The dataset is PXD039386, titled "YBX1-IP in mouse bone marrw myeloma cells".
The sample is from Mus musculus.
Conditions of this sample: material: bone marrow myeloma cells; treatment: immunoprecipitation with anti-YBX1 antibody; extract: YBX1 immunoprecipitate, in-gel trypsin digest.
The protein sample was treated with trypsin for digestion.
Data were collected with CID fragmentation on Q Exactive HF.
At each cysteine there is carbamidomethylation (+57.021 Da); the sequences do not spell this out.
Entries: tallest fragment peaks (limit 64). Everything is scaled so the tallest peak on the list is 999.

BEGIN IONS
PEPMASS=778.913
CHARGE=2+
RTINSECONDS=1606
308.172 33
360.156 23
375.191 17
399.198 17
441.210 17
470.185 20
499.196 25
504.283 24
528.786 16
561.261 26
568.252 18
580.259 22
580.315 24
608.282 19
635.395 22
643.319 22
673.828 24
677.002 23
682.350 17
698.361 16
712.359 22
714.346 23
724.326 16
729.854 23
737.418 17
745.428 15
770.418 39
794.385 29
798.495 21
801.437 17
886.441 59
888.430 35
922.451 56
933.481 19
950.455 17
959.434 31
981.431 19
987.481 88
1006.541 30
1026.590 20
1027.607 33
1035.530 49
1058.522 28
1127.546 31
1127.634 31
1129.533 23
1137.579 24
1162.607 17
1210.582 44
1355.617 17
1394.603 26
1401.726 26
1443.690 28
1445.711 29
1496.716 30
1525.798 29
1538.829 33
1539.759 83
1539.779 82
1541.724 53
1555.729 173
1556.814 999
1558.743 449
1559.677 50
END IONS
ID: HGIITLQAFSEANR
Posterior probability: 90%
Alternative assignments: n/a
PTMs: none | Theoretical neutral mass: 1555.8107 Da | Bonds covered: 4 of 13 | Protein: Rho GTPase-activating protein 42 (Arhgap42, B2RQE8) | Observed mass: 1555.811 Da | Residues the ladder does not order: H1-I3, I4-T5, A8-R14
Matched peaks:
922.451,y8
1035.530,y9
770.418,precursor-NH3²⁺
308.172,b3
794.385,y7
1401.726,y13-H2O
504.283,b5-H2O
635.395,b6
745.428,b7-H2O